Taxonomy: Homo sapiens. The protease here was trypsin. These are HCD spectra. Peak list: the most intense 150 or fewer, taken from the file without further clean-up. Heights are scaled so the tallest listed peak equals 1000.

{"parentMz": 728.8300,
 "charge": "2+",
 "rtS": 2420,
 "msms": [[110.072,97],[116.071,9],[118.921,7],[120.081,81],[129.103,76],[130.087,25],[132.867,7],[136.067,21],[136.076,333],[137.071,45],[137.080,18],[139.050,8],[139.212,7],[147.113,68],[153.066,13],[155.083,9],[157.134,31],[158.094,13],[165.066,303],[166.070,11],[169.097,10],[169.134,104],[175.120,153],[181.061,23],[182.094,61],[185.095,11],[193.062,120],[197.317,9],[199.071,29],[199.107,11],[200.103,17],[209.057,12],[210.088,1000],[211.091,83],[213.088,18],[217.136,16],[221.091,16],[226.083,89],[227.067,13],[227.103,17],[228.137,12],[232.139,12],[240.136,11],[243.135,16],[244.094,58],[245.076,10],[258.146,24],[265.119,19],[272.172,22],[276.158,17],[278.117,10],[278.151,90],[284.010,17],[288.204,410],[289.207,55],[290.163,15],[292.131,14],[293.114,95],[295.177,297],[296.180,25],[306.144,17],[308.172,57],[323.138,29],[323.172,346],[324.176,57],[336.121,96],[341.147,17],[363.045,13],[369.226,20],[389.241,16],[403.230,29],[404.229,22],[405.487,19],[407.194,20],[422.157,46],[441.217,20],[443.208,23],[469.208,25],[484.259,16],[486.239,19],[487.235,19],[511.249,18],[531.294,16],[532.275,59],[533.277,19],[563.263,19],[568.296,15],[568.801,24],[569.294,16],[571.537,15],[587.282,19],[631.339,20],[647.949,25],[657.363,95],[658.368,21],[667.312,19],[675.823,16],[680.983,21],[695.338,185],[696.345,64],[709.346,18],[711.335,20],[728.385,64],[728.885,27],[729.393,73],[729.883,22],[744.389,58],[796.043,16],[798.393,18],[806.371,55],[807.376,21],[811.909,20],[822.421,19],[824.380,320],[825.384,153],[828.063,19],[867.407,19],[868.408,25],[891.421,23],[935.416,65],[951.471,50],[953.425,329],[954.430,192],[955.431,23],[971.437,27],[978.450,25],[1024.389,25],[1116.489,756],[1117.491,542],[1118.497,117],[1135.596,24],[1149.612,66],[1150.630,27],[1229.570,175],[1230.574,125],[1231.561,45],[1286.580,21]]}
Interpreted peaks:
175.120  y1 +R
288.204  y2 +I
403.230  y3 +D
532.275  y4 +E
695.338  y5 +Y
824.380  y6 +E
953.425  y7 +E
1116.489  y8 +Y
1229.570  y9 +I
158.094  y1-NH3
806.371  y6-H2O
935.416  y7-H2O
210.088  b2-H2O
323.172  b3-H2O
486.239  b4-H2O
200.103  a2
227.067  internal ED-H2O
245.076  internal ED
265.119  internal YE-CO
293.114  internal YE
422.157  internal YEE
136.076  imm Y
137.080  imm Y isotope
211.091  b2-H2O isotope
289.207  y2 isotope
324.176  b3-H2O isotope
533.277  y4 isotope
696.345  y5 isotope
807.376  y6-H2O isotope
825.384  y6 isotope
954.430  y7 isotope
955.431  y7 2nd isotope
1117.491  y8 isotope
1118.497  y8 2nd isotope
1230.574  y9 isotope
Best hit: (ac)-QGIYEEYEDIR [good, 90%]
Mods: acetylation on the N-terminus
Precursor mass error: -4.4 ppm
Share of listed intensity explained: 63%
Backbone bonds with an ion: 9 of 10
Protein match: Tyrosine-protein phosphatase non-receptor type 9 (PTPN9, P43378)
Species: Homo sapiens
Neutral mass: 1455.645 Da
Residues whose order the peaks leave open: Q1-G2